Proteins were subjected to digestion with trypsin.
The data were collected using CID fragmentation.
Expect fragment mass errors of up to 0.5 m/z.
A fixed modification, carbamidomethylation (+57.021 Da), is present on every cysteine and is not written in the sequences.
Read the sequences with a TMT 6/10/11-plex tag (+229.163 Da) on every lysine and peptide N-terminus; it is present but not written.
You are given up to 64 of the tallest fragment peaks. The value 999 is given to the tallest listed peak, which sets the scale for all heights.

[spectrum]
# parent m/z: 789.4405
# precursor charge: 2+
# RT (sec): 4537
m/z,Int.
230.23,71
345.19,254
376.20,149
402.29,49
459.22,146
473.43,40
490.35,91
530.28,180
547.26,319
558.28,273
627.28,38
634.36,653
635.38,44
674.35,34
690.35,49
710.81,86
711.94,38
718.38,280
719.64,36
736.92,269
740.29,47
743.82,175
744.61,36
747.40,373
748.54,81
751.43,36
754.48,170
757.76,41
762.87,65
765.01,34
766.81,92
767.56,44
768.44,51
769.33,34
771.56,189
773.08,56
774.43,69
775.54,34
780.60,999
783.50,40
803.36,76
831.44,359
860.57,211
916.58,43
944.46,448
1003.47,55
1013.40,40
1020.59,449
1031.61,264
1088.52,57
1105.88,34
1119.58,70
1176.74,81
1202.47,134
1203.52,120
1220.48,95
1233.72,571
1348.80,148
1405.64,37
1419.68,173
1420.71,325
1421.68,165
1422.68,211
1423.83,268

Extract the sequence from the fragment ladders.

Precursor m/z = 789.4405, charge = 2+, neutral mass = 1576.866 Da.

With water plus a proton (19.018) as the starting point, the y ladder from the C-terminus reads:
y1 376.20: +357.18 = K(+229.16)
y2 490.35: +114.15 = N
y3 547.26: +56.91 = G
y4 634.36: +87.10 = S
y5 747.40: +113.04 = L/I
y6 860.57: +113.17 = L/I
y7 1020.59: +160.02 = C(+57.02)
y8 1119.58: +98.99 = V
y9 1176.74: +57.16 = G
y10 1233.72: +56.98 = G
Beyond the last y ion, up to the whole peptide (MH+): 344.15 = D with the terminal +229.16

b series (read from the N-terminus; start 1.007, a proton):
b1 345.19: +344.18 = D with the terminal +229.16
b2 402.29: +57.10 = G
b3 459.22: +56.93 = G
b4 558.28: +99.06 = V
b5 718.38: +160.10 = C(+57.02)
b6 831.44: +113.06 = L/I
b7 944.46: +113.02 = L/I
b8 1031.61: +87.15 = S
b9 1088.52: +56.91 = G
b10 1202.47: +113.95 = N
What is left from the last b ion to MH+ less water: 357.39 = K(+229.16)

matched_peptide = DGGVCLLSGNK; calculated_mass = 1576.865 Da. Telling L from I takes more than these masses.

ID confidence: 99%
Peaks accounted for:
| m/z | ion |
|---|---|
| 376.20 | y1 |
| 490.35 | y2 |
| 547.26 | y3 |
| 634.36 | y4 |
| 747.40 | y5 |
| 860.57 | y6 |
| 1020.59 | y7 |
| 1119.58 | y8 |
| 1176.74 | y9 |
| 1233.72 | y10 |
| 345.19 | b1 |
| 402.29 | b2 |
| 459.22 | b3 |
| 558.28 | b4 |
| 718.38 | b5 |
| 831.44 | b6 |
| 944.46 | b7 |
| 1031.61 | b8 |
| 1088.52 | b9 |
| 1202.47 | b10 |
| 473.43 | y2-NH3 |
| 1013.40 | b8-H2O |
| 690.35 | a5 |
| 803.36 | a6 |
| 916.58 | a7 |
| 530.28 | a4 or y3-NH3 |
| 780.60 | p-H2O(2+) |
| 635.38 | y4 13C |
| 748.54 | y5 13C |
| 1203.52 | b10 13C |